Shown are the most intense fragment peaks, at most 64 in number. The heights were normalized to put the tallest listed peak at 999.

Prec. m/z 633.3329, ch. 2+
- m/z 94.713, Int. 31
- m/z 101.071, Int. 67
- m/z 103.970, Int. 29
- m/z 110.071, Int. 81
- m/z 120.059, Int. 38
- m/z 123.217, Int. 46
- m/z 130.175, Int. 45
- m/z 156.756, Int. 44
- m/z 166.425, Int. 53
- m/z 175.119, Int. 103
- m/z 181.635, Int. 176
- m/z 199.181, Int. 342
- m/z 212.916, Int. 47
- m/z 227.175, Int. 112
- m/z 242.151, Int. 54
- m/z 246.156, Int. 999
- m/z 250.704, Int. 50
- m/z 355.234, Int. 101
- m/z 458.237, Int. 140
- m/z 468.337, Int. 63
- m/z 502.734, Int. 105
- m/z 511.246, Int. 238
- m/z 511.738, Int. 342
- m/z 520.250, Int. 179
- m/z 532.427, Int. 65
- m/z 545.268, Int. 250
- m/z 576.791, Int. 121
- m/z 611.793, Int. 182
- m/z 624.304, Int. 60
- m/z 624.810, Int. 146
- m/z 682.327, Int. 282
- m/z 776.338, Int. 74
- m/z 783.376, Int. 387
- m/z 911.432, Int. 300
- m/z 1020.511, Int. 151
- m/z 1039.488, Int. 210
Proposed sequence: LIQQTHSPDAR [99%]
Formula: C53H88N18O18 | Calculated monoisotopic mass: 1264.6524 Da | Intensity explained: 78% | Bond coverage: 9 of 10 | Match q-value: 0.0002 | Residues whose order the peaks leave open: P8-D9
Peak labels: y1 = 175.119; y2 = 246.156; y4 = 458.237; y5 = 545.268; y6 = 682.327; y7 = 783.376; y8 = 911.432; y9 = 1039.488; y9²⁺ = 520.250; y10²⁺ = 576.791; b2 = 227.175; b3 = 355.234; b9 = 1020.511; y9-H2O²⁺ = 511.246; y9-NH3²⁺ = 511.738; a2 = 199.181; int IQ = 242.151; imm Q = 101.071; imm H = 110.071

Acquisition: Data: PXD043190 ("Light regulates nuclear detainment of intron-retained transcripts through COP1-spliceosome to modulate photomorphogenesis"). This sample is of Arabidopsis thaliana origin. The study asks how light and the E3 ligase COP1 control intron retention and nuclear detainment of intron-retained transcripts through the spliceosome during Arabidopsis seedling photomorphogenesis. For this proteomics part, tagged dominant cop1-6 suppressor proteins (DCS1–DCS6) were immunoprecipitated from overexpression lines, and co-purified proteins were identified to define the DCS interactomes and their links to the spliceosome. Protein cleavage by trypsin. Recorded with HCD fragmentation (instrument: Orbitrap Fusion).